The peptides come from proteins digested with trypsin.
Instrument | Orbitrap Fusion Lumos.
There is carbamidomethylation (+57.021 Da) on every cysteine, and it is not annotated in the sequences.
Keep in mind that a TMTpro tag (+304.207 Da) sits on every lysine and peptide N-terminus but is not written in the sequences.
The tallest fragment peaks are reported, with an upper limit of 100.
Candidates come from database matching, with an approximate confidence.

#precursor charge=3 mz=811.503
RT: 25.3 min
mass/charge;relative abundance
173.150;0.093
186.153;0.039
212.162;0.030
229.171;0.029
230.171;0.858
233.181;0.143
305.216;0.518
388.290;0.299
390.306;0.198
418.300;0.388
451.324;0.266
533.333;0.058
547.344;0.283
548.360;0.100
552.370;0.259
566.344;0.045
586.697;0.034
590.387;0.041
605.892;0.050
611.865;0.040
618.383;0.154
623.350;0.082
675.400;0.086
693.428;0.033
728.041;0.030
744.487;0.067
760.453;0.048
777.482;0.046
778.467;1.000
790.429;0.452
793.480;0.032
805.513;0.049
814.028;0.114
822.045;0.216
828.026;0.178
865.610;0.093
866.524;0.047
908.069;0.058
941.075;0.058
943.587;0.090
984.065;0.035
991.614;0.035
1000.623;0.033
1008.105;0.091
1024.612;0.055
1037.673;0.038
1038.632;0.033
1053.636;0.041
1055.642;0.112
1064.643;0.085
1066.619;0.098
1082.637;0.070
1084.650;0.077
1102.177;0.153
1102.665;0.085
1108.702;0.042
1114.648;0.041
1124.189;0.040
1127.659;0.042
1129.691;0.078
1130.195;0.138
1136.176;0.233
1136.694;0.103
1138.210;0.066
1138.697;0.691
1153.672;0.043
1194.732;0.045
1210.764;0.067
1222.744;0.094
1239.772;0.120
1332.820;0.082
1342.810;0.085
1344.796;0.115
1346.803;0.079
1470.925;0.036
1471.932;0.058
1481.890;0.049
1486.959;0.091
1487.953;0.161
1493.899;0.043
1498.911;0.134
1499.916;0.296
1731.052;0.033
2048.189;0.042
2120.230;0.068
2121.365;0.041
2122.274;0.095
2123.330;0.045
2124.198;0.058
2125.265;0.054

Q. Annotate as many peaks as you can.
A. y1 451.324, y2 552.370, y4 778.467, y5 1210.764, y5++ 605.892, y6++ 822.045, y8++ 908.069, y9++ 943.587, y10++ 1008.105, b1 418.300, b2 547.344, b3 618.383, b4 675.400, b5 790.429, b6 1222.744, b6++ 611.865, b7++ 828.026, b9++ 941.075, y4-H2O 760.453, a1 390.306, a3 590.387, p-H2O+++ 805.513, int. GDKK 1037.673, tag ion 305.216

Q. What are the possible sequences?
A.
#1 LEAGDKKPETK, 99%

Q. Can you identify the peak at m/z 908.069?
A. The ion y8++ accounts for m/z 908.069: the last 8 residues (GDKKPETK), charge 2+.